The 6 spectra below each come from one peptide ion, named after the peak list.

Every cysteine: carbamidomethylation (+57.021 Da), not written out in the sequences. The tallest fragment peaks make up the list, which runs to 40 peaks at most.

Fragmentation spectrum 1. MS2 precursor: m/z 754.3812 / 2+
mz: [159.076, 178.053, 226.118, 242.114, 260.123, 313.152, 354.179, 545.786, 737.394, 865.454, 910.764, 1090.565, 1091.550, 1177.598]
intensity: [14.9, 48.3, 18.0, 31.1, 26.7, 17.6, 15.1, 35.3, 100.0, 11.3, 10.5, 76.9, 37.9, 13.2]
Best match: SATASPQQPQAQQR[Label:13C(6)15N(4)]
Probability: 0.90
Lower-ranked matches: none in contention
Fragment matches: 159.08 is b2, 226.12 is int. PQ, 242.11 is b3-H2O, 260.12 is b3, 313.15 is b4-H2O, 354.18 is int. PQQ, 545.79 is y9++, 737.39 is y6, 865.45 is y7, 1090.57 is y9, 1177.60 is y10

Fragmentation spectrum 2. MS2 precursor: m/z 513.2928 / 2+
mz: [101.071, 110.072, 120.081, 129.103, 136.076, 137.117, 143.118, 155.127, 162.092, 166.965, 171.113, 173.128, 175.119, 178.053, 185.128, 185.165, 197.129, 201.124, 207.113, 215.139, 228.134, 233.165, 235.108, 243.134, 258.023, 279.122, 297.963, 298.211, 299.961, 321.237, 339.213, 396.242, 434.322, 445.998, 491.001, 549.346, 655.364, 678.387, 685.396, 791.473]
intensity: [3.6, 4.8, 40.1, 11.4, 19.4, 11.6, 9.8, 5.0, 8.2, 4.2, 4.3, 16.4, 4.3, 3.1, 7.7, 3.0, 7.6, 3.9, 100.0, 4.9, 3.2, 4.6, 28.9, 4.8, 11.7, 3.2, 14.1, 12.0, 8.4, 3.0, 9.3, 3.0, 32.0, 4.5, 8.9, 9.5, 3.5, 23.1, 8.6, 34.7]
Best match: SFLEDIR[Label:13C(6)15N(4)]K[Label:13C(6)15N(2)]
Probability: 0.99
Lower-ranked matches: none in contention
Fragment matches: 120.08 is imm. F, 137.12 is y1-H2O, 155.13 is y1, 207.11 is a2, 215.14 is int. LE-CO, 235.11 is b2, 243.13 is int. LE, 321.24 is y2, 396.24 is y6++, 434.32 is y3, 549.35 is y4, 678.39 is y5, 791.47 is y6

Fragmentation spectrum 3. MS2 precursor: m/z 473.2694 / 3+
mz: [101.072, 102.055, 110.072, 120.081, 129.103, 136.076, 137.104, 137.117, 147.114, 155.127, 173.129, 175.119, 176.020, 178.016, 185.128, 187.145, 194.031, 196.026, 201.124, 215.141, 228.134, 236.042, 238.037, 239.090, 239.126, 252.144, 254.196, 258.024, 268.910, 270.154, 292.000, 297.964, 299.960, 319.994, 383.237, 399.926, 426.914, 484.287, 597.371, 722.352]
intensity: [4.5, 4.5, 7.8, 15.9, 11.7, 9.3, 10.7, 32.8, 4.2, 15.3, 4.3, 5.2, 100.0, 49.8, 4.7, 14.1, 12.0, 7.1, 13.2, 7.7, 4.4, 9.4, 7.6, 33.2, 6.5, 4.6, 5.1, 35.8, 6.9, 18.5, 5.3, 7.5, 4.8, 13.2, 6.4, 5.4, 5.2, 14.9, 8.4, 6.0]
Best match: DK[Label:13C(6)15N(2)]VQAGDVITIDK[Label:13C(6)15N(2)]
Probability: 0.90
Lower-ranked matches: none in contention
Fragment matches: 101.07 is imm. Q, 137.12 is y1-H2O, 155.13 is y1, 252.14 is b2, 270.15 is y2, 383.24 is y3, 484.29 is y4, 597.37 is y5, 722.35 is b7

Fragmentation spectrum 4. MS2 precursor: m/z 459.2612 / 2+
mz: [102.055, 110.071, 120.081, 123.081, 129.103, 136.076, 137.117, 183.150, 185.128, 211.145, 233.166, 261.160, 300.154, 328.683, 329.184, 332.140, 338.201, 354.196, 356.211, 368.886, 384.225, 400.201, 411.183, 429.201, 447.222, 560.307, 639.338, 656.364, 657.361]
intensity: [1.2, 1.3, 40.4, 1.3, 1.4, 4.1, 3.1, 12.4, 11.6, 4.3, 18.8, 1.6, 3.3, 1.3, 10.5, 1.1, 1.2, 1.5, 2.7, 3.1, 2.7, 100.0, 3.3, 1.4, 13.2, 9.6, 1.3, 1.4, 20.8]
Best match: FLPLFDR[Label:13C(6)15N(4)]
Probability: 0.99
Lower-ranked matches: none in contention
Fragment matches: 120.08 is imm. F, 183.15 is int. LP-CO, 185.13 is y1, 211.15 is int. LP, 233.17 is a2, 261.16 is b2, 300.15 is y2, 329.18 is y5++, 447.22 is y3, 560.31 is y4, 657.36 is y5

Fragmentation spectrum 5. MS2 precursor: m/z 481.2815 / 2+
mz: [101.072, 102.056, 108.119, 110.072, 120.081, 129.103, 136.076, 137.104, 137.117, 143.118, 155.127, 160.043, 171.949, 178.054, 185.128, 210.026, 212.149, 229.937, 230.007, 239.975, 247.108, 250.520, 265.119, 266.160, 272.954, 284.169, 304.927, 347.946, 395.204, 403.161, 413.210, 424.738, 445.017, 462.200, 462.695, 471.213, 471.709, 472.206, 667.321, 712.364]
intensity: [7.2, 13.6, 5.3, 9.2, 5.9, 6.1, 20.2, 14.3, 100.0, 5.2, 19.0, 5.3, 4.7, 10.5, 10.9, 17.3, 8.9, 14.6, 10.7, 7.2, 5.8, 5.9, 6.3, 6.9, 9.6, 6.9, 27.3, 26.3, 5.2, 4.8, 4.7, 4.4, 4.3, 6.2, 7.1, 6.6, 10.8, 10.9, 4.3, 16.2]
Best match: LK[Label:13C(6)15N(2)]DAIEEK[Label:13C(6)15N(2)]
Probability: 0.90
Lower-ranked matches: none in contention
Fragment matches: 102.06 is imm. E, 137.12 is y1-H2O, 155.13 is y1, 266.16 is y2-H2O, 284.17 is y2, 395.20 is y3-H2O, 413.21 is y3, 424.74 is y7++, 712.36 is y6

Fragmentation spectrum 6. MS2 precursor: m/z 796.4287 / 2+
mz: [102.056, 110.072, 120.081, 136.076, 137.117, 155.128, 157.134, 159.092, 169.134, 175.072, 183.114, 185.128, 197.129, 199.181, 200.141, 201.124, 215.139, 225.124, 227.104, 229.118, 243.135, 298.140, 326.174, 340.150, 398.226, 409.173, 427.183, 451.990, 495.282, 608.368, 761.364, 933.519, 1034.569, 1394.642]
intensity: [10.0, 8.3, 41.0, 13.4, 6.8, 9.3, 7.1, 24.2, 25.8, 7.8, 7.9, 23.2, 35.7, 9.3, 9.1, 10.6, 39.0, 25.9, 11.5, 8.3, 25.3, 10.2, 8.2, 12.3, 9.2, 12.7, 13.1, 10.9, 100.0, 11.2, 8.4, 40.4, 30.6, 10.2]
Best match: ELDSITPEVLPGWK[Label:13C(6)15N(2)]
Probability: 0.99
Lower-ranked matches: none in contention
Fragment matches: 102.06 is a1, 137.12 is y1-H2O, 155.13 is y1, 159.09 is imm. W, 183.11 is int. SI-H2O, 201.12 is int. SI, 215.14 is a2, 225.12 is b2-H2O, 227.10 is int. PE, 229.12 is int. LD, 243.14 is b2, 326.17 is int. PEV, 340.15 is b3-H2O, 398.23 is y3, 427.18 is b4-H2O, 495.28 is y4, 608.37 is y5, 933.52 is y8, 1034.57 is y9

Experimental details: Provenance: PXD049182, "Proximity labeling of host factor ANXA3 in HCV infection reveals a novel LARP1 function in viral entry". Experimental condition: organism: Homo sapiens; hepatitis C virus; strain: Huh7.5; material: cell lysate streptavidin pull-down; extract: biotinylated proteins, streptavidin enrichment, in-gel trypsin digest. Proteins were proteolysed with trypsin. The instrument was Q Exactive, and the fragmentation method was HCD.